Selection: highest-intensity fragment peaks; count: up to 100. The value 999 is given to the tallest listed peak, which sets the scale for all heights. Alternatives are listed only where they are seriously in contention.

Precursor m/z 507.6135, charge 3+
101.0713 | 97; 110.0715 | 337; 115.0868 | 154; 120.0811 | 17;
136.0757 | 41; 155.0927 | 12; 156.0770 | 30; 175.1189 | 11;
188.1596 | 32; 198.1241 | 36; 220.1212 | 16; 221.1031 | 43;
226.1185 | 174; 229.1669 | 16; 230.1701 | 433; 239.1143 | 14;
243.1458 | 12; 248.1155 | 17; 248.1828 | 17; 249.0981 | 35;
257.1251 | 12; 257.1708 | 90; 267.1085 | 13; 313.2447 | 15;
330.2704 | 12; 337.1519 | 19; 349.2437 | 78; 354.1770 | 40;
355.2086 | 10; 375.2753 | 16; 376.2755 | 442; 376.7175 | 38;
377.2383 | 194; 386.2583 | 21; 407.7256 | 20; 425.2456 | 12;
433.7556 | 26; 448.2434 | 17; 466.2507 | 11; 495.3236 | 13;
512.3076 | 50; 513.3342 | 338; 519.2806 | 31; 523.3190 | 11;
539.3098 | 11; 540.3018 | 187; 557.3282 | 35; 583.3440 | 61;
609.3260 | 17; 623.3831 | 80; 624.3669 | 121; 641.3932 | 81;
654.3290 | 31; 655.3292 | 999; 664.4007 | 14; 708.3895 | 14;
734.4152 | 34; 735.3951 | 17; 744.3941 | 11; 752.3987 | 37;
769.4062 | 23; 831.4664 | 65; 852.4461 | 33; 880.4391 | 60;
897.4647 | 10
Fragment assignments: 376.28: y1 +K[TMT6plex] | 513.33: y2 +H | 257.17: y2²⁺ | 641.39: y3 +Q | 433.76: y5²⁺ +PQ | 377.24: b1 +[TMT6plex]-F | 540.30: b2 +Y | 655.33: b3 +D | 880.44: b5 +PQ | 495.32: y2-H2O | 623.38: y3-H2O | 624.37: y3-NH3 | 376.72: y4-NH3²⁺ | 425.25: y5-NH3²⁺ | 349.24: a1 | 512.31: a2 | 852.45: a5 | 198.12: int PQ-CO | 226.12: int PQ | 257.13: int QQ | 354.18: int PQQ | 101.07: immonium Q | 110.07: immonium H | 120.08: immonium F | 136.08: immonium Y | 230.17: whole tag
Proposed sequence: [TMT6plex]-FYDPQQHK[TMT6plex]
Posterior probability: 99%
Modified residues: a TMT 6/10/11-plex tag on the N-terminus and a TMT 6/10/11-plex tag on K8
Elemental formula: C65[13C]8H107N15[15N]2O18
Calculated monoisotopic mass: 1519.8189 Da
Error: -0.2 ppm
Bond coverage: 6 of 7
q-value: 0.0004
Species: Homo sapiens
Neutral mass: 1519.819 Da
Residues the ladder does not order: P4-Q5

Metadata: The sample originates from Homo sapiens. Kinobeads competition pull-down with PARP inhibitors (olaparib, talazoparib, niraparib) in a lysate mix of human cell lines and placenta, in a 9-point dose-response with TMT quantification. The aim is to find kinase off-targets of each inhibitor. Experimental condition: material: lysate mix of HEK293, K-562, HepG2 cells and placenta; method: kinobeads pull-down, TMT labelled. Protein digestion was performed with trypsin.